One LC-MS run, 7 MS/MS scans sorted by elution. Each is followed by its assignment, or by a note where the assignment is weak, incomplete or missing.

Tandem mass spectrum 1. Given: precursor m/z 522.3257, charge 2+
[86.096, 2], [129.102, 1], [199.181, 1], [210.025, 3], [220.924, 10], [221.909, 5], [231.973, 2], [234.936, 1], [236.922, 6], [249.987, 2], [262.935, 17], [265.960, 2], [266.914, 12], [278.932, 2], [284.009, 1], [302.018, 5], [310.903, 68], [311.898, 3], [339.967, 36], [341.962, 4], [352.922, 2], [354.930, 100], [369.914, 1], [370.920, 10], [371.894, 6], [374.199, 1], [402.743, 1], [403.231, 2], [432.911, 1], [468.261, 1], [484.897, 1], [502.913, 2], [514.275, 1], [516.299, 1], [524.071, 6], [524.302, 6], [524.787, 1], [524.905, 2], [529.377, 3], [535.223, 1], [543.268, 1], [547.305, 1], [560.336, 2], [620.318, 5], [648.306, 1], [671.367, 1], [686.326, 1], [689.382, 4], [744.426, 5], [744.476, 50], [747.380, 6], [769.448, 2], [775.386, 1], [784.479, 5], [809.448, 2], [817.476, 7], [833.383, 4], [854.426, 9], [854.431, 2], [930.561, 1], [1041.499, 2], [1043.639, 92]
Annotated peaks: y5 at 560.336, y6 +E at 689.382, y7 +K at 817.476, y8 +L at 930.561, b7 at 769.448, y1-H2O at 129.102, y6-H2O at 671.367, a2 at 199.181, p at 1043.639, Imm-L/I at 86.096
Possible identities:
#1 ILKEGIDKK: fairly confident, 90%

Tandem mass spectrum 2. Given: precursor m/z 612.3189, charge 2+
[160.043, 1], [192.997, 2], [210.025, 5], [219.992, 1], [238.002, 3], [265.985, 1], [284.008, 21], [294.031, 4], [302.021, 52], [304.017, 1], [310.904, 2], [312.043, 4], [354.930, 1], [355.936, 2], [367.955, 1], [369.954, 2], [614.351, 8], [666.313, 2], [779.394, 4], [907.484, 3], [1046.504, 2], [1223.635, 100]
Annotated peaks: y6 at 666.313, y7 +I at 779.394, y8 +K at 907.484, p at 1223.635
Possible identities:
#1 STQKITSAMEK: fairly confident, 90%

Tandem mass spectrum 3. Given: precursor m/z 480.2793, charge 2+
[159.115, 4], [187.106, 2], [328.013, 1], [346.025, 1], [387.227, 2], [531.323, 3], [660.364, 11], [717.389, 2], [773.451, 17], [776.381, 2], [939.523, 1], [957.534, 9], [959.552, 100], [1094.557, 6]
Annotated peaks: y4 at 531.323, y5 +E at 660.364, y6 +I at 773.451, y6++ at 387.227, b2 +SV at 187.106, a2 at 159.115, p at 959.552
Possible identities:
#1 SVIEEVKR: fairly confident, 90%

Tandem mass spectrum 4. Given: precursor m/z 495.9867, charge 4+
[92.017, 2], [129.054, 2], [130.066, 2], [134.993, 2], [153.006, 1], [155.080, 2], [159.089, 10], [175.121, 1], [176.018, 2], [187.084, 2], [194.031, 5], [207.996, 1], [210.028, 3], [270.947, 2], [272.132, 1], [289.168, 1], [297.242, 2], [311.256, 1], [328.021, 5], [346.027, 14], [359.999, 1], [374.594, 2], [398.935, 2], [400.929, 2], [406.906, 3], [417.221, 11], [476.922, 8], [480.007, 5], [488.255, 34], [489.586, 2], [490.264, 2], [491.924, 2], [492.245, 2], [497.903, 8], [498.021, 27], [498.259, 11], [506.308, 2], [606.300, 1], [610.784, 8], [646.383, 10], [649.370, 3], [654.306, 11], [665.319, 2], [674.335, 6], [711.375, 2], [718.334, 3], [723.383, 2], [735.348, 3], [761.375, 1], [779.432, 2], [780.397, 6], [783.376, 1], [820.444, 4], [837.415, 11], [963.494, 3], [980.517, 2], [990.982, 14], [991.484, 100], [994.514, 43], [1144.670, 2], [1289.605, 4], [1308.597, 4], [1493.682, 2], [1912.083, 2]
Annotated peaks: y1 +R at 175.121, y2 +N at 289.168, y3 +Q at 417.221, y4 +A at 488.255, y5 +W at 674.335, y6 +S at 761.375, b7 at 711.375, b11++ at 610.784, b12++ +S at 654.306, b13 +W at 1493.682, y2-NH3 at 272.132, b12-H2O at 1289.605, Imm-W at 159.089
Possible identities:
#1 ERPVATGHDEQSWAQNR: fairly confident, 90%

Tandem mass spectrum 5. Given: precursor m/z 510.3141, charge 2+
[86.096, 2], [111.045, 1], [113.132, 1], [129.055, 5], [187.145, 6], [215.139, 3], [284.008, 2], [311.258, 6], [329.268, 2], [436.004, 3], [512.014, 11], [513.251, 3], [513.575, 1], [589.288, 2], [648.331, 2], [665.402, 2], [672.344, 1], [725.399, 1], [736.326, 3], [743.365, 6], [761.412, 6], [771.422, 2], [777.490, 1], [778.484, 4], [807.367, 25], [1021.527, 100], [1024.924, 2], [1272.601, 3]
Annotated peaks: y7 at 777.490, Imm-L/I at 86.096
Possible identities:
#1 NKILFVGTK: tentative, 60%

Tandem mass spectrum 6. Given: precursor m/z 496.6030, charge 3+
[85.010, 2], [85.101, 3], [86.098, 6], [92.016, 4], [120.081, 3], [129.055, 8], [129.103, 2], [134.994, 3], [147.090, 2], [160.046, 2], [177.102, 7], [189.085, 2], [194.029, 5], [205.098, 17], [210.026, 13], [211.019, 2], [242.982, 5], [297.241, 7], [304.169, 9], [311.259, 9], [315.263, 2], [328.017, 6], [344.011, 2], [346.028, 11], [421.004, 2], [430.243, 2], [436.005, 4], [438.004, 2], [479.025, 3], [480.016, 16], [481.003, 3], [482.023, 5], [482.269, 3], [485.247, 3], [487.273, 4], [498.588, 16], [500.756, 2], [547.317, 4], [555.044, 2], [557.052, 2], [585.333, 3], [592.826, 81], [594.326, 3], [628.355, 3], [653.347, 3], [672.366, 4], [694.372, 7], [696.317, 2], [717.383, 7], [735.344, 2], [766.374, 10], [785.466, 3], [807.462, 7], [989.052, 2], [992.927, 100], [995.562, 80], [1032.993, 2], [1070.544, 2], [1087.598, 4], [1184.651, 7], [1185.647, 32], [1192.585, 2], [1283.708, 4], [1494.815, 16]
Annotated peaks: y4 at 430.243, y10 at 1087.598, y11 +P at 1184.651, y11++ at 592.826, y12 +V at 1283.708, b2 +GF at 205.098, b3 +V at 304.169, y10-NH3 at 1070.544, a2 at 177.102, Imm-L/I at 86.098, Imm-F at 120.081
Possible identities:
#1 GFVPSSVDRLPSAR: fairly confident, 90%

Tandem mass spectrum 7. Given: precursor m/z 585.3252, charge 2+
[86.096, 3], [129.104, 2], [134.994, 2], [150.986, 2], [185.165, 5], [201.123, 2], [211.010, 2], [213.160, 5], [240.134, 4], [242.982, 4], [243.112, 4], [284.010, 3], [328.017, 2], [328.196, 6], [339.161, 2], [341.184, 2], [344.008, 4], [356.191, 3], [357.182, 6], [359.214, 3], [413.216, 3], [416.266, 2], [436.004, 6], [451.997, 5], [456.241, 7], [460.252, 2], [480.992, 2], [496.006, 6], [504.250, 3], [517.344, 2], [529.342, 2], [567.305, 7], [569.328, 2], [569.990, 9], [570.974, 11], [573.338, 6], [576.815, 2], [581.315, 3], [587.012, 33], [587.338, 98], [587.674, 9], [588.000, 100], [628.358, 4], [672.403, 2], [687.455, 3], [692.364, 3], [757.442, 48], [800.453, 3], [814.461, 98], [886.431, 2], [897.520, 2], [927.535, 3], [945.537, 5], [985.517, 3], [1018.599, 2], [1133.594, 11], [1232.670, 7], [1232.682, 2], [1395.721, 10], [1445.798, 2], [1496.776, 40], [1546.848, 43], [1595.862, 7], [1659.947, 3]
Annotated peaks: y4 at 416.266, y5 +L at 529.342, y7 +PM at 757.442, y8 +G at 814.461, y9 +I at 927.535, b3 +AGN at 243.112, b4 +I at 356.191, b5 +G at 413.216, y3-NH3 at 328.196, b4-NH3 at 339.161, p-NH3++ at 576.815, Imm-L/I at 86.096
Possible identities:
#1 AGNIGPMLAVAR: fairly confident, 90%
Probably co-isolated: GTVTYVGMEEGITIKR/3 at m/z 585.31, with y4 at 517.344, y6 at 687.455, y8 at 945.537, y10 at 1133.594, y11 at 1232.670, y13 at 1496.776

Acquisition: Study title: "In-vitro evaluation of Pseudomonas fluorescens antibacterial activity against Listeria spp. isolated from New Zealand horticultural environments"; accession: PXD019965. The sample comes from Pseudomonas fluorescens. Conditions of this sample: material: cells; medium: BHI broth; time: 24 h growth; extract: whole-cell lysate, tryptic digest. Peptides were generated by digestion with trypsin. MS instrument: TripleTOF 6600.